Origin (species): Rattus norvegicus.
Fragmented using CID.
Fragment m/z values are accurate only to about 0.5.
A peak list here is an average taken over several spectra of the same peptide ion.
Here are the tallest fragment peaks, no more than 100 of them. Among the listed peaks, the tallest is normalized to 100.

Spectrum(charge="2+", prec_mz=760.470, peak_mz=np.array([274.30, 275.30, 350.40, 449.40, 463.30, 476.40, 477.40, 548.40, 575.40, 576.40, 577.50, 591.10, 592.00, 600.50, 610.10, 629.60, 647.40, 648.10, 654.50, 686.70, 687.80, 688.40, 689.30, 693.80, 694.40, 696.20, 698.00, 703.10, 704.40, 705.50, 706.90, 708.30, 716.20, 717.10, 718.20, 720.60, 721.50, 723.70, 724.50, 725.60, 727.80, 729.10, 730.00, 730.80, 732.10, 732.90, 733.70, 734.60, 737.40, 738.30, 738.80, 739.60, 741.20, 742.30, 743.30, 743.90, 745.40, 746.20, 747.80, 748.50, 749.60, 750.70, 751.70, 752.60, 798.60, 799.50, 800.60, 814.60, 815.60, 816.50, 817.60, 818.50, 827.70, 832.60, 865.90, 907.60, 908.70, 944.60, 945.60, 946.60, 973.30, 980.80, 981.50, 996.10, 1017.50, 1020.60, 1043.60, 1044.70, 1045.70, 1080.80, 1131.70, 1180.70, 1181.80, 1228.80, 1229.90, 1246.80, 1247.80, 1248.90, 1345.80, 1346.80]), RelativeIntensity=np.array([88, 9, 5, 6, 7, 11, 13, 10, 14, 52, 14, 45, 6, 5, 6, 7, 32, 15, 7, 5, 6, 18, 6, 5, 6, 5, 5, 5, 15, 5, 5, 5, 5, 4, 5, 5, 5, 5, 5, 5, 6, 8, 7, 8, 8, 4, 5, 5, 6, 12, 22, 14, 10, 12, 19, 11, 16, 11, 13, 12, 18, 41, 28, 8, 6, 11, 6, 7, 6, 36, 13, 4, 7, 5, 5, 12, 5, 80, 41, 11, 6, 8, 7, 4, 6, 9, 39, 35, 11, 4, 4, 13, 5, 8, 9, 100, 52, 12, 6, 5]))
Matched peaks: 274.30 -> y2 +VR; 476.40 -> y4 +SD; 575.40 -> y5 +V; 688.40 -> y6 +L; 816.50 -> y7 +Q; 944.60 -> y8 +K; 1043.60 -> y9 +V; 1180.70 -> y10 +H; 591.10 -> y10^2; 647.40 -> y11^2 +L; 477.40 -> b4; 576.40 -> b5 +V; 832.60 -> b7 +KQ; 1131.70 -> b10 +LVS; 1246.80 -> b11 +D; 1345.80 -> b12 +V; 799.50 -> y7-NH3; 814.60 -> b7-H2O; 1228.80 -> b11-H2O; 449.40 -> a4; 548.40 -> a5; 704.40 -> b6 or y12^2; 577.50 -> b5 13C; 689.30 -> y6 13C; 800.60 -> y7-NH3 13C; 817.60 -> y7 13C; 1181.80 -> y10 13C; 1247.80 -> b11 13C; 1346.80 -> b12 13C
Top hit: LLLHVKQLVSDVR (firm, 99%)
Elemental formula: C69H122N20O18 | Monoisotopic mass: 1518.9246 Da | Matched intensity: 52% | Source protein: Asialoglycoprotein receptor 1 (Asgr1, P02706) | Taxon: Rattus norvegicus | Residues the ladder does not order: none